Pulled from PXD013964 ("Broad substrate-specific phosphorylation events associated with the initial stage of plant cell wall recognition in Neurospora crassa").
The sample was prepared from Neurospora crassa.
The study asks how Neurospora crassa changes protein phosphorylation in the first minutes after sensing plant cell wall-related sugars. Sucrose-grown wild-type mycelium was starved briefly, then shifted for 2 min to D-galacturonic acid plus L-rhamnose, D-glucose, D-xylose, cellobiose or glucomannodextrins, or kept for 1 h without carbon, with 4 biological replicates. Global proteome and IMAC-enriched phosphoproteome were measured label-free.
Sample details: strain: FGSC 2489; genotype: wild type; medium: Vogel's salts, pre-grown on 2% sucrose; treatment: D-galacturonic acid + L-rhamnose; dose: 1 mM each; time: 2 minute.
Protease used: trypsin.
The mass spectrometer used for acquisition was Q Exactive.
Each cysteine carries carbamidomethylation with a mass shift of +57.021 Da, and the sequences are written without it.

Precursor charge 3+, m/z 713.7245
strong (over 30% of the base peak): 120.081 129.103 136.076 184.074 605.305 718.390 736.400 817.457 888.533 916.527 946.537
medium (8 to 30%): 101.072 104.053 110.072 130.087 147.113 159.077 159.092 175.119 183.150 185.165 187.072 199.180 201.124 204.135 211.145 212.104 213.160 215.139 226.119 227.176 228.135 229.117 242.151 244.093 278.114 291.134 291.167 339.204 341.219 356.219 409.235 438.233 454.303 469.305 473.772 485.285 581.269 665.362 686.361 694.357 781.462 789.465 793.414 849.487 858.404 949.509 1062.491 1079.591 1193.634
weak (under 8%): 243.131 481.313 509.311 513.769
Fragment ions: y1 147.113; y2 204.135; y3 291.167; y4 438.233; y7 665.362; y8 736.400; y9 849.487; y10 946.537; y10++ 473.772; b5 605.305; b6 718.390; b7 817.457; b7++ 409.235; b8 916.527; b9 1079.591; b10 1193.634; y1-H2O 129.103; y1-NH3 130.087; a7 789.465; a8 888.533; internal PL-CO 183.150; internal IV-CO 185.165; internal LD-CO 201.124; internal PL 211.145; internal NP 212.104; internal IV 213.160; internal GGL 228.135; internal LD 229.117; internal LAG 242.151; internal YN 278.114; internal PLAG 339.204; internal PLAGGL 509.311; imm F 120.081; imm Y 136.076
Candidate sequences:
#1 RYGLDIVVYNPLAGGLFSGK (0.99)
Modifications: none; Chemical formula: C100H155N25O27; Matched intensity: 70%; Protein match: Aflatoxin B1 aldehyde reductase member 2 (NCU07240, V5ILS1); Position in protein: 193-212; Species: Neurospora crassa